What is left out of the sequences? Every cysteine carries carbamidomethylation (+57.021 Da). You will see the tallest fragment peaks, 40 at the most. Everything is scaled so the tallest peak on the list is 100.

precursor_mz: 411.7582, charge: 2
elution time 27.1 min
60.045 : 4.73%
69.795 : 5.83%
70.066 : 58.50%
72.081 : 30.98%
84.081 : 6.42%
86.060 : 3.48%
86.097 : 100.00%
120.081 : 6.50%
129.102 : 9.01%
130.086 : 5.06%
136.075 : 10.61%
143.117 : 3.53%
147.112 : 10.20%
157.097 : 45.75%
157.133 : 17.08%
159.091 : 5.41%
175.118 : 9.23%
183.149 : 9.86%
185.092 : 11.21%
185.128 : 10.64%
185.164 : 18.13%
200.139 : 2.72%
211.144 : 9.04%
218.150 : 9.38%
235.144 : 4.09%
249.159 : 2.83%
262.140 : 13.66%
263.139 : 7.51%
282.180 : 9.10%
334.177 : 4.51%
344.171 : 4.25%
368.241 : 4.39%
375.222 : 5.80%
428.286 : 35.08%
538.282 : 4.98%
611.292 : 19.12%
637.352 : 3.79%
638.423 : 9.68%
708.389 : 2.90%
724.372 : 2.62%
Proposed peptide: SPPIPLAK (prob. 0.99)
Mods: none; Precursor mass error: +0.9 ppm; Bond coverage: 5 of 7
Peak identities:
147.112	y1
218.150	y2
428.286	y4
638.423	y6
368.241	y7^2
185.092	b2
129.102	y1-H2O
130.086	y1-NH3
200.139	y2-H2O
60.045	a1
157.097	a2
157.133	internal LA-CO
183.149	internal PI-CO
185.128	internal LA
211.144	internal PI
282.180	internal PLA
70.066	Imm-P
84.081	Imm-K-NH3
86.097	Imm-L/I

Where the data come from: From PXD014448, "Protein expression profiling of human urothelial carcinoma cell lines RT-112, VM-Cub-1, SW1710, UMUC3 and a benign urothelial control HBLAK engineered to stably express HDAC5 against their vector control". The specimen is from Homo sapiens. The study examines how stable lentiviral overexpression of HDAC5 changes the proteome of four urothelial carcinoma cell lines (RT112, VM-Cub-1, SW1710, UM-UC-3), each compared with its vector-only control. A benign immortalized urothelial cell line (HBLAK) with vector only was included as a non-cancerous reference. Conditions of this sample: strain: RT-112; material: cultured cells; genotype: HDAC5 overexpression (lentiviral); health: urothelial carcinoma; medium: DMEM GlutaMAX with 10% fetal calf serum. The protease used was trypsin. Setup: Q Exactive, HCD.